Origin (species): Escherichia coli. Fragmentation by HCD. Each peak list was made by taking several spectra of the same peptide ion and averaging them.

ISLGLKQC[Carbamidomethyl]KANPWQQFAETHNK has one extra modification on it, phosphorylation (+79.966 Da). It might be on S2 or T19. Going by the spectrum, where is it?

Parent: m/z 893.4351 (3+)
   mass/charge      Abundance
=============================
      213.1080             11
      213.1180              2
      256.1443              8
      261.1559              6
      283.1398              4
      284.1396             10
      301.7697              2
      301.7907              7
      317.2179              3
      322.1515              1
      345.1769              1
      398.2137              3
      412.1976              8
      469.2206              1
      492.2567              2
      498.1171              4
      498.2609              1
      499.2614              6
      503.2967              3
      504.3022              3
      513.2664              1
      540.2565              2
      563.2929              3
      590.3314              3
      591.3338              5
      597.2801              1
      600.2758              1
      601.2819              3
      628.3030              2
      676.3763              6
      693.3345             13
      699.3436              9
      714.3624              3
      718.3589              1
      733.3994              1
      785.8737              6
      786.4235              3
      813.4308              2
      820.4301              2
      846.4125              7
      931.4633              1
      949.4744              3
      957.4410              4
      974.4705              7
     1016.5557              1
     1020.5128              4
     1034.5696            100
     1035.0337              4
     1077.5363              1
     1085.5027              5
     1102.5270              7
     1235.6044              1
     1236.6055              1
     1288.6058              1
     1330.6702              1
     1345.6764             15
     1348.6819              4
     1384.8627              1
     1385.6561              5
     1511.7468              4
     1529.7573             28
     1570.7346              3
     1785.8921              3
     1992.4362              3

y11++ at 693.3345, y6+ at 699.3436 and y7+ at 846.4125 can be matched with the modification on S2, but not with it on T19. Site assignment: S2 (IS[Phospho]LGLKQC[Carbamidomethyl]KANPWQQFAETHNK).

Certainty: almost certain
Ion assignments:
693.3345: y11++
699.3436: y6+
412.1976: int. PWQ
846.4125: y7+
1102.5270: y9+
974.4705: y8+
785.8737: y13++
261.1559: y2+
499.2614: y4+
1385.6561: y11+
1085.5027: y9-NH3+
283.1398: int. ANP
957.4410: y8-NH3+
1570.7346: y13+
398.2137: y3+
820.4301: b7+
540.2565: int. PWQQ
628.3030: y5+
469.2206: int. ANPW
1288.6058: y10+